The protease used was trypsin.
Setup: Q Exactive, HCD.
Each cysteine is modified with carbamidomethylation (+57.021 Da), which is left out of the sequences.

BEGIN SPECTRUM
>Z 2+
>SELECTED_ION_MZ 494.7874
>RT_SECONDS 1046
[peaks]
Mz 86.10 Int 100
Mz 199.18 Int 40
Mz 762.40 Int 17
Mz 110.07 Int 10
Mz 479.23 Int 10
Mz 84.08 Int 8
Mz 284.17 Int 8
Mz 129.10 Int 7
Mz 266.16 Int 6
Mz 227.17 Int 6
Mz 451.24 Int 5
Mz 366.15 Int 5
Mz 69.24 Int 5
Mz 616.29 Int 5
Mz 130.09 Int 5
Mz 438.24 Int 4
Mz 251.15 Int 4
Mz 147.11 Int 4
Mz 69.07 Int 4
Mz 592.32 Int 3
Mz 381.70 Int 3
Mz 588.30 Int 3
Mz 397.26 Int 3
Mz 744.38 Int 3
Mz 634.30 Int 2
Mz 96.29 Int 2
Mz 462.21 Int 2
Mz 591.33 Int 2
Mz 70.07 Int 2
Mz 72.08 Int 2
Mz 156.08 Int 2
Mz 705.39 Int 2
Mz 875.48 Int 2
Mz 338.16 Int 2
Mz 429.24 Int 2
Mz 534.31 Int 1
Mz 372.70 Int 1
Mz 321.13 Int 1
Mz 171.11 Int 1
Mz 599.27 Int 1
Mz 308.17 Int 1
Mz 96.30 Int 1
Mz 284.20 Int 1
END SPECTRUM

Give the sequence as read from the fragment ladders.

At charge 2+, a precursor m/z of 494.7874 gives a neutral mass of 987.560 Da.

Beginning at water plus a proton (19.018), read the y ions from the C-terminus:
y1 147.11: +128.09 = K
y2 284.17: +137.06 = H
y3 397.26: +113.09 = L/I
y4 534.31: +137.05 = H
y5 591.33: +57.02 = G
y7 762.40: +171.07 = a gap consistent with G + N
y8 875.48: +113.08 = L/I
The last y ion falls 113.09 short of MH+, which corresponds to L/I

b ladder, starting at 1.007 for a proton, read from the N-terminus:
b2 227.17: +226.16 = maybe L/I + L/I
b3 284.20: +57.03 = G
b 592.32: +308.12 = an open gap
MH+ - H2O - last b ion: 378.24 = an open gap

Between the cleavages of b 284.20 and y 591.33, by the precursor mass: 114.04 = N

So the match is IIGNGHLHK, and its mass works out to 987.561 Da. Telling L from I takes more than these masses.

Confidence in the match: 0.99
Peak assignments:
mz,ion
84.08,imm(K-NH3)
86.10,imm(L/I)
110.07,imm(H)
129.10,y1-H2O
130.09,y1-NH3
147.11,y1
171.11,internal-IG
199.18,a2
227.17,b2
251.15,internal-HL
266.16,y2-H2O
284.17,y2
284.20,b3
308.17,internal-GHL
366.15,internal-GNGH
381.70,y7 2+
397.26,y3
438.24,y8 2+
534.31,y4
591.33,y5
592.32,b6
762.40,y7
875.48,y8